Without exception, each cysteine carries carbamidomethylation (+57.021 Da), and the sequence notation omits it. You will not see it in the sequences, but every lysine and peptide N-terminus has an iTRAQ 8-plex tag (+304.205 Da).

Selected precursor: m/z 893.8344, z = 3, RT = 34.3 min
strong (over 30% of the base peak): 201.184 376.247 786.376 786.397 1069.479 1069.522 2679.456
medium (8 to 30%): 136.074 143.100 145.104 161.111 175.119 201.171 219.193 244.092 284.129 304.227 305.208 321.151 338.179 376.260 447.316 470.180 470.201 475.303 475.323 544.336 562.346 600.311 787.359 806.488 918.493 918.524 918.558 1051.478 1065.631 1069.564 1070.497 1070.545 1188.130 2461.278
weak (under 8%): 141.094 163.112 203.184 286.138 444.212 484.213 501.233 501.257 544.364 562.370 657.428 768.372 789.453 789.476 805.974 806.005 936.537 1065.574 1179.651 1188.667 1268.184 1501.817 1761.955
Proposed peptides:
  AVSINEFLKPADGEVYYR - 99%
Modifications: only the fixed ones
Elemental formula: C109[13C]14H191N29[15N]2O35
Bonds covered: 12 of 17
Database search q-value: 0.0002
Stretches of unproven order: I4-N5, P10-D12, G13-E14, V15-Y16
Peak assignments:
ion	m/z
y9	1069.48
y6	786.38
prec	2679.46
b1	376.25
b2	475.32
b3	562.35
y1	175.12
y4	600.31
b3-H2O	544.34
b6	918.52
immonium Y	136.07
y2	338.18
y9-H2O	1051.48
int NE	244.09
y2-NH3	321.15
a2	447.32
int GEV	286.14
b5	789.48
b4-H2O	657.43
b7	1065.57
b9++	806.01
y10	1501.82
y3-NH3	484.21
y6-H2O	768.37
y12	1761.96

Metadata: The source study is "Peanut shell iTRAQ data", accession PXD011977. Sample: Arachis hypogaea. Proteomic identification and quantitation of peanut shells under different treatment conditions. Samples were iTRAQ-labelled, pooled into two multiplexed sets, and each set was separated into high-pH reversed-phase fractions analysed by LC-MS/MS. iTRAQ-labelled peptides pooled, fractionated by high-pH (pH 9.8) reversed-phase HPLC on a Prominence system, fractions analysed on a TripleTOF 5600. Recorded for this sample: run type: fraction series; material: shell; extract: high-pH reversed-phase peptide fraction; itraq channels: mixed treatment conditions. Protease used: trypsin. Instrument | TripleTOF 5600.